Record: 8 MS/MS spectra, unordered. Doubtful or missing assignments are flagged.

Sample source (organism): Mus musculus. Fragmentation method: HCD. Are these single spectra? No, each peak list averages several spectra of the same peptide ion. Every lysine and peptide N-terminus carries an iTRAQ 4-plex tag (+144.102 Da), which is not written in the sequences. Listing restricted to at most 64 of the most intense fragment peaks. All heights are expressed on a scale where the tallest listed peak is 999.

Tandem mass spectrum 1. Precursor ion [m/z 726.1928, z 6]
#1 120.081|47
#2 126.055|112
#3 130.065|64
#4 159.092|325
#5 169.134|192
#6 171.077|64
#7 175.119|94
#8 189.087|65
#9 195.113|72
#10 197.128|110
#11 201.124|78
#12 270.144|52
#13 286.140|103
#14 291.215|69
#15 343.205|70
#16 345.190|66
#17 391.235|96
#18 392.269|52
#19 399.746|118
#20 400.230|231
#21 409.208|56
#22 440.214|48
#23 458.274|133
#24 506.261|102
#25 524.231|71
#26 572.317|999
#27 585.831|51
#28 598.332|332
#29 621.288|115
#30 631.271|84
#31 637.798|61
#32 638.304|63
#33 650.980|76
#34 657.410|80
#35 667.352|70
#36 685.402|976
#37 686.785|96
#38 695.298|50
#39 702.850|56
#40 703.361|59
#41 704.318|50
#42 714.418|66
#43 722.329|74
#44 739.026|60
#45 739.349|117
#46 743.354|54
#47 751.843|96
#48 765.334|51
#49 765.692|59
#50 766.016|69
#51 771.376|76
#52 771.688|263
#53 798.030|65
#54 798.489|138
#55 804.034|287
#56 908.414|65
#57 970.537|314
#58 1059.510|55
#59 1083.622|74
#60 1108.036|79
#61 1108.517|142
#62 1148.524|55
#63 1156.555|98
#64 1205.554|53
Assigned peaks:
159.092  imm W
169.134  internal-PV-CO
171.077  internal-ST-H2O
175.119  y1
189.087  internal-ST
195.113  internal-PP
197.128  internal-PV
201.124  internal-IS
286.140  internal-IGD
345.190  b2
391.235  internal-PVPP
400.230  y3
409.208  internal-PPVD
458.274  b3
506.261  internal-PPPVD
524.231  internal-PPVDD
572.317  b4
598.332  y5
621.288  internal-PPPVDD
631.271  y11 2+
657.410  a5
667.352  y6-H3PO4
685.402  b5
686.785  y12-NH3 2+
695.298  y12 2+
702.850  y13-H3PO4 2+
703.361  y13-H3PO4 2+ isotope
751.843  y13 2+
765.334  y6
771.688  y20 3+
798.489  b6
804.034  y21 3+
970.537  b8
1059.510  y19-H3PO4 2+
1083.622  b9
1108.036  y20-H3PO4 2+
1156.555  y21-H3PO4 2+
1205.554  y21 2+
Likeliest peptide: EALNIIGDISTSTVSTPVPPPVDDTWLQNTSGHS(+79.97)PTPQR
Confidence: strong
PTMs: phosphorylation on S34 | Backbone bonds with an ion: 16 of 38

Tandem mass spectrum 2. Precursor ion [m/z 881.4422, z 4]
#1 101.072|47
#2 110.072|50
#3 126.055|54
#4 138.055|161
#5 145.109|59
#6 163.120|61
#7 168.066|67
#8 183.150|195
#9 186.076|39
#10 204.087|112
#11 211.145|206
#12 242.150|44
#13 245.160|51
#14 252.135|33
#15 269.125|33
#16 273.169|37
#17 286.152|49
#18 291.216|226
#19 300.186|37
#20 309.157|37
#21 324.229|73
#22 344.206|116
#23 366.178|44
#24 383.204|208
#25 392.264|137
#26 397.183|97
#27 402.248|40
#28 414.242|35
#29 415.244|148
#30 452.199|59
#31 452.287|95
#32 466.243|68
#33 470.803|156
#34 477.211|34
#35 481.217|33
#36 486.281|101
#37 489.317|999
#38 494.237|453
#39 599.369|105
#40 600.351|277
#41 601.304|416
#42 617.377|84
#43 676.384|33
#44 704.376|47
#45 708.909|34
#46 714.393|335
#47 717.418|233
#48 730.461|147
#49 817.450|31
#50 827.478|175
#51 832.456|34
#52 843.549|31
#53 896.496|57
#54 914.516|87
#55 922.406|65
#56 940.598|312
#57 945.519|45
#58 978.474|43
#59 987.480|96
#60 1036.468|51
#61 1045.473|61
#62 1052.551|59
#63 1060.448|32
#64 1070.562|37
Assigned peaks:
101.072  imm Q
110.072  imm H
145.109  tag ion
183.150  internal-PL-CO
211.145  internal-PL
242.150  internal-LQ
245.160  y3 2+
252.135  internal-PPG
269.125  internal-PGGG
273.169  b2
291.216  y1
300.186  y4-H2O 2+
309.157  internal-PPGG
324.229  internal-PLL
344.206  b3
366.178  internal-PPGGG
392.264  y2
397.183  internal-PGGGQ
415.244  b4
452.287  internal-QPLL
470.803  y7 2+
486.281  b5
489.317  y3
494.237  internal-PPGGGQ
599.369  y4-H2O
600.351  y4-NH3
601.304  b6
617.377  y4
708.909  y13-NH3 2+
714.393  b7
717.418  y13 2+
730.461  y5
827.478  b8
843.549  y6
896.496  b9-H2O
914.516  b9
922.406  b18-NH3 2+
940.598  y7
1036.468  b20-H2O 2+
1045.473  b20 2+
1070.562  b11-H3PO4
Likeliest peptide: GAAAADLLSSS(+79.97)PESQHGGTQPPGGGQPLLQPTK
Confidence: moderate
Runners-up: GAAAADLLSS(+79.97)SPESQHGGTQPPGGGQPLLQPTK [very weak]; GAAAADLLSSSPES(+79.97)QHGGTQPPGGGQPLLQPTK [very weak]

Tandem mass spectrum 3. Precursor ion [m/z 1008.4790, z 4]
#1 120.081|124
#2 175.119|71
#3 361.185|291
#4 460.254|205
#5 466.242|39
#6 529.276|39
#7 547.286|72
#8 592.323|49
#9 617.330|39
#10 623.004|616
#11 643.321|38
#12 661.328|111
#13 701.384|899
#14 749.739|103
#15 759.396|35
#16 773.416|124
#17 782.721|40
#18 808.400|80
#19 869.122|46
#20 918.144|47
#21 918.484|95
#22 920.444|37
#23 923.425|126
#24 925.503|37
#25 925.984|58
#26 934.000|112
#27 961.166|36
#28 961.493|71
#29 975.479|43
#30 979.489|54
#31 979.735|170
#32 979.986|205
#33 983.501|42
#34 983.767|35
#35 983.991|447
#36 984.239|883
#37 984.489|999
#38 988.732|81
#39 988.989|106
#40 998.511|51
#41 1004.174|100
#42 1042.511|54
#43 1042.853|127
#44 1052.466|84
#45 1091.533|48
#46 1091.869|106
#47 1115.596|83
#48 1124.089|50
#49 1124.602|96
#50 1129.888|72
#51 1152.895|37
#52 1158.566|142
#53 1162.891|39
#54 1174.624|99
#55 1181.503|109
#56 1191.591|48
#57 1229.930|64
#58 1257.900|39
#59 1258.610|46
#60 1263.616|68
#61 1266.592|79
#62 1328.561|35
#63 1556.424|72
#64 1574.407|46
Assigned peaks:
120.081  imm F
175.119  y1
361.185  b2
460.254  b3
466.242  internal-PPRD
529.276  b4-H2O
547.286  b4
592.323  y5
623.004  y17 3+
643.321  b5-H2O
661.328  b5
701.384  y13 2+
808.400  b6
923.425  b7
934.000  y17 2+
983.991  parent-H3PO4 4+
984.239  parent-H3PO4 4+ isotope
984.489  parent-H3PO4 4+ 2nd isotope
1052.466  b8
1174.624  y11
1181.503  b9
1266.592  b22-H3PO4 2+
Likeliest peptide: TDVSNFDEEFTGEAPTLS(+79.97)PPRDARPLTAAEQAAFR
Confidence: moderate
Runners-up: TDVSNFDEEFTGEAPT(+79.97)LSPPRDARPLTAAEQAAFR [very weak]

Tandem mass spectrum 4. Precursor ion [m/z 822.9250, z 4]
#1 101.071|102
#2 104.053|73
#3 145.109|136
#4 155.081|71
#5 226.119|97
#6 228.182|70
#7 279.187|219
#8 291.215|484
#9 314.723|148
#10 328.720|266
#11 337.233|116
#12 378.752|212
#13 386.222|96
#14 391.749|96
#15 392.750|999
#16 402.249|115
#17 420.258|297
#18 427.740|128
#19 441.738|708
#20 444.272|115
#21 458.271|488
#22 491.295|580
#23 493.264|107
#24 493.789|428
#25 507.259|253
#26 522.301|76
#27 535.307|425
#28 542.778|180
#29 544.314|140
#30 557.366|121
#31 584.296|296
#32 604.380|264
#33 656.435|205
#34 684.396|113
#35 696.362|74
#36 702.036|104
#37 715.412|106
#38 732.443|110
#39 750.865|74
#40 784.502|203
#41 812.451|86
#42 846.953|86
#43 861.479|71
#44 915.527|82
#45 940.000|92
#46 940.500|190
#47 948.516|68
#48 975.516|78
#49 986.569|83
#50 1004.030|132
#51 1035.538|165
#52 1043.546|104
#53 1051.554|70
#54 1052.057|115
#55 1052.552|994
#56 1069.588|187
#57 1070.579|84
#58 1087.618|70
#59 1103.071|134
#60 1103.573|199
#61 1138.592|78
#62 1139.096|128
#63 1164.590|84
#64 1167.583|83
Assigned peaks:
101.071  imm Q
104.053  imm M
145.109  tag ion
155.081  internal-PG
226.119  internal-PGA
279.187  b3-H3PO4 2+
291.215  y1
328.720  b4-H3PO4 2+
392.750  b5-H3PO4 2+
402.249  y2-H2O
420.258  y2
441.738  b5 2+
458.271  b6-H3PO4 2+
491.295  y3
493.789  b7-H3PO4 2+
507.259  b6 2+
542.778  b7 2+
544.314  b8-H3PO4 2+
557.366  b3-H3PO4
584.296  b8-H2O 2+
604.380  y4
656.435  b4-H3PO4
684.396  internal-PGAWK
702.036  y16 3+
715.412  y5-NH3
732.443  y5
784.502  b5-H3PO4
812.451  internal-PGAWKQ
846.953  y12 2+
861.479  y6
915.527  b6-H3PO4
940.000  y13 2+
940.500  y13 2+ isotope
948.516  y7
975.516  y14 2+
986.569  b7-H3PO4
1004.030  y15 2+
1035.538  y8
1043.546  y16-H2O 2+
1052.552  y16 2+
1087.618  b8-H3PO4
1103.071  y17 2+
1103.573  y17 2+ isotope
1138.592  y18 2+
1139.096  y18 2+ isotope
1164.590  y9
1167.583  b8-H2O
Likeliest peptide: KAS(+79.97)VQMATPGAWKQQESSEQLAEK
Confidence: very strong
PTMs: phosphorylation on S3 | Backbone bonds with an ion: 17 of 23

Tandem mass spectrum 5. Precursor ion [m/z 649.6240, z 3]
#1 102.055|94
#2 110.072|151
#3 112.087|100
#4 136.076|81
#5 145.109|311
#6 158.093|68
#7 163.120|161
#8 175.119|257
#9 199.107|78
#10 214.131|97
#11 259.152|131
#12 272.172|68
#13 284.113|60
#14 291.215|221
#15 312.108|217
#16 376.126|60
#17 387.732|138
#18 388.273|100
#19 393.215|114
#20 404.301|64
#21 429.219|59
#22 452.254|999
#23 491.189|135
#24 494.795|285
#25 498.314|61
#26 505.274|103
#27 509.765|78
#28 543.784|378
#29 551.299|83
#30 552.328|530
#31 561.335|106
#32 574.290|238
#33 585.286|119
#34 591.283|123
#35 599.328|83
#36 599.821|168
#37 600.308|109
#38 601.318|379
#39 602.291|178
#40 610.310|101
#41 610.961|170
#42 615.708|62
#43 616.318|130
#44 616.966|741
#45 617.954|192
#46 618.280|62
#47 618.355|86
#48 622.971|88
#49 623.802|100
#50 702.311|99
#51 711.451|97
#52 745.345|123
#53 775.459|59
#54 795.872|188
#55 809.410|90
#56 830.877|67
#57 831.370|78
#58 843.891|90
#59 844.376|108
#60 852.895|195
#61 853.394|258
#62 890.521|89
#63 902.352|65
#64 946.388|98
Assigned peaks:
102.055  imm E
112.087  imm R-NH3
145.109  tag ion
158.093  y1-NH3
175.119  y1
259.152  b1
387.732  y7 2+
429.219  b3-H3PO4
452.254  y8 2+
505.274  y5
509.765  y9 2+
574.290  y10 2+
616.966  parent-H3PO4 3+
618.355  y6
702.311  b6-H3PO4
745.345  y14-H3PO4 2+
795.872  y15-H3PO4 2+
946.388  b8-H3PO4
Likeliest peptide: NTS(+79.97)ASDEDERLSVGSR
Confidence: weak
Runners-up: NTSAS(+79.97)DEDERLSVGSR [very weak]; NT(+79.97)SASDEDERLSVGSR [very weak]

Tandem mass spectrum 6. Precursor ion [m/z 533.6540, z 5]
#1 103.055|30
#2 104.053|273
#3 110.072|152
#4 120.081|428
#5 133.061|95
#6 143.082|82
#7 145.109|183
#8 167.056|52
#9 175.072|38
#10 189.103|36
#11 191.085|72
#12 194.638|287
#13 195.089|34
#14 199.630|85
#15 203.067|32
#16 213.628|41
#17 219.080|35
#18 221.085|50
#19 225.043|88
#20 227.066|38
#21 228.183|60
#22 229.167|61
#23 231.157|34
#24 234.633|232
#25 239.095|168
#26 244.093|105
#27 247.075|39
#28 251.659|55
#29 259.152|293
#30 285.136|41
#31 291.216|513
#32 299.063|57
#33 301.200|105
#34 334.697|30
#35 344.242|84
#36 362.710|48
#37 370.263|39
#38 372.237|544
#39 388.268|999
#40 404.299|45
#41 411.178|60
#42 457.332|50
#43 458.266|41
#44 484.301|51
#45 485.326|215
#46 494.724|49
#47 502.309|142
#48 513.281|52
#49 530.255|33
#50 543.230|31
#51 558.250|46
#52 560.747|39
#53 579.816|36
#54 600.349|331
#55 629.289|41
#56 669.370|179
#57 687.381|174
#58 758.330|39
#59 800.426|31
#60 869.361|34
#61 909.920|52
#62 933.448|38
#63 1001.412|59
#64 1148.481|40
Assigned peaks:
104.053  imm M
110.072  imm H
120.081  imm F
145.109  tag ion
175.072  internal-DS-CO
191.085  internal-SM-CO
194.638  y2 2+
195.089  internal-HG
203.067  internal-DS
219.080  internal-SM
231.157  a1
244.093  internal-DQ
247.075  internal-MD
251.659  y3 2+
259.152  b1
285.136  internal-FH
291.216  y1
344.242  a2
370.263  y2-H2O
372.237  b2
388.268  y2
457.332  a3
484.301  y3-H2O
485.326  b3
502.309  y3
530.255  parent-NH3 5+
579.816  y9-H3PO4 2+
600.349  b4
669.370  b5-H2O
687.381  b5
909.920  b15-H3PO4 2+
933.448  b7
Likeliest peptide: NLIDSMDQEAFHGFS(+79.97)FVNPK
Confidence: very strong
PTMs: phosphorylation on S15 | Backbone bonds with an ion: 9 of 19

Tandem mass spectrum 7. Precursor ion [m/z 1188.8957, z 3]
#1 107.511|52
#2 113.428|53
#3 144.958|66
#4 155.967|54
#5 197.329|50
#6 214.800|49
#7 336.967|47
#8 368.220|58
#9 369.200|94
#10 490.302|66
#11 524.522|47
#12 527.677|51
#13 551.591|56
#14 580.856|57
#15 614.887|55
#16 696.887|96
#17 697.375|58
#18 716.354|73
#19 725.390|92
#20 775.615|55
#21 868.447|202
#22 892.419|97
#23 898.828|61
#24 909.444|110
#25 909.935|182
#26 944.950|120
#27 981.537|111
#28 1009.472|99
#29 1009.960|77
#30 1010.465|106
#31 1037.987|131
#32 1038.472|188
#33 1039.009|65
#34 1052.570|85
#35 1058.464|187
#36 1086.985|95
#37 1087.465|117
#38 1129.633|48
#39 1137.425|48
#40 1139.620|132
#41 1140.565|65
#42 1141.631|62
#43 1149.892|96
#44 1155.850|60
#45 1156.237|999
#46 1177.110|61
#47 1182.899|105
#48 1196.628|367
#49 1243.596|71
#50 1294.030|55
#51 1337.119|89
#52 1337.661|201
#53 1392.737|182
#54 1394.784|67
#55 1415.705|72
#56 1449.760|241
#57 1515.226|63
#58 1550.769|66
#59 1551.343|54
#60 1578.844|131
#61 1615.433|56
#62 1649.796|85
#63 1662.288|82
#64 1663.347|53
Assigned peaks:
369.200  b2
490.302  y4
696.887  y14 2+
716.354  b13-H3PO4 2+
725.390  y15 2+
868.447  y8
892.419  b6
909.444  b17-H3PO4 2+
909.935  y19-NH3 2+
944.950  b18-H3PO4 2+
981.537  y9
1009.472  b19-H3PO4 2+
1009.960  y21-NH3 2+
1010.465  y21-NH3 2+ isotope
1037.987  b20-H3PO4 2+
1038.472  b20-H3PO4 2+ isotope
1052.570  y10
1058.464  b19 2+
1086.985  b20 2+
1139.620  y11
1156.237  parent-H3PO4 3+
1182.899  parent-H2O 3+
1196.628  y12
1243.596  b25-H3PO4 2+
1337.119  y28 2+
1392.737  y14
1449.760  y15
1515.226  y31 2+
1578.844  y16
1649.796  y17
Likeliest peptide: SHS(+79.97)LSRPGPAEGEAEGEAEGPVGSALGSYATLTR
Confidence: weak
Runners-up: SHSLS(+79.97)RPGPAEGEAEGEAEGPVGSALGSYATLTR [very weak]; S(+79.97)HSLSRPGPAEGEAEGEAEGPVGSALGSYATLTR [very weak]

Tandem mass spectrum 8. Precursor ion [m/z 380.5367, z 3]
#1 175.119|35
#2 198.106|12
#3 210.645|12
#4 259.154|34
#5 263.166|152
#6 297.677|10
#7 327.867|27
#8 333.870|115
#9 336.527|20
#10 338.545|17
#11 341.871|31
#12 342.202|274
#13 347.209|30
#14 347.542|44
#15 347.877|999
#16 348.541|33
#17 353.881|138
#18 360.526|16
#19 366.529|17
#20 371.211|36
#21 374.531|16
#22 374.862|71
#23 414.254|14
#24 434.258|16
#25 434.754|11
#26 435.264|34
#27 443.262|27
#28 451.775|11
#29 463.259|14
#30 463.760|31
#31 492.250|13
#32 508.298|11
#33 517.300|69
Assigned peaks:
259.154  b3-H3PO4 2+
263.166  y4 2+
297.677  y5-H3PO4 2+
347.877  parent-H3PO4 3+
371.211  y6-H3PO4 2+
374.531  parent-H2O 3+
374.862  parent-NH3 3+
508.298  y4-NH3
517.300  b3-H3PO4
Likeliest peptide: RFS(+79.97)PRRP
Confidence: very strong
PTMs: phosphorylation on S3 | Backbone bonds with an ion: 1 of 6